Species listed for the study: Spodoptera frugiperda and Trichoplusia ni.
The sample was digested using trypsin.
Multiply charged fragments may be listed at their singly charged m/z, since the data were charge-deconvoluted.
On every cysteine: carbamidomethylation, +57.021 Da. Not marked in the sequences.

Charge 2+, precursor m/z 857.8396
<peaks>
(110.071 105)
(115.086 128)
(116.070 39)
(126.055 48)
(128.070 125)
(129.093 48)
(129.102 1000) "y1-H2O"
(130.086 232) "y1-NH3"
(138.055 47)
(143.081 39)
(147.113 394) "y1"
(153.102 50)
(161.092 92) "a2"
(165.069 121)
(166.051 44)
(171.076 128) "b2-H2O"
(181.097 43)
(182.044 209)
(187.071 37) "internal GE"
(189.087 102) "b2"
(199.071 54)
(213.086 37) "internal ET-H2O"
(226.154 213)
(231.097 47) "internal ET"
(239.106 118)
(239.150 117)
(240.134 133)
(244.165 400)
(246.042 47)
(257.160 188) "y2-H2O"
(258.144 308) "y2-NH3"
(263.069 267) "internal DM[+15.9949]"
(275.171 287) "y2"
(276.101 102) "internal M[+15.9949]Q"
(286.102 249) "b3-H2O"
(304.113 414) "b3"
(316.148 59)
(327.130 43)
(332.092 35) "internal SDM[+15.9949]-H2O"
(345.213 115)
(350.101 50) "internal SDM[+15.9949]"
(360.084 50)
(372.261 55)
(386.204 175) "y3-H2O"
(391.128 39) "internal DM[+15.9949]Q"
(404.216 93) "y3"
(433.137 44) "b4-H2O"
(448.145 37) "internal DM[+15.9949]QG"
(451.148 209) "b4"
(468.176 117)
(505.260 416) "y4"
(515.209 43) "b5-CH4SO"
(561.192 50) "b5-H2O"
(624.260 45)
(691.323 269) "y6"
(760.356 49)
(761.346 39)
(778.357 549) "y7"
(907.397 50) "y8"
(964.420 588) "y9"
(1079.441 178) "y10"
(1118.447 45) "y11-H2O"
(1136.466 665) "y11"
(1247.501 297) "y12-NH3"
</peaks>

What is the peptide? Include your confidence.
* TSDM[+15.9949]QGDGESGETEQK (prob. 0.99)

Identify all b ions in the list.
b2, b3 and b4.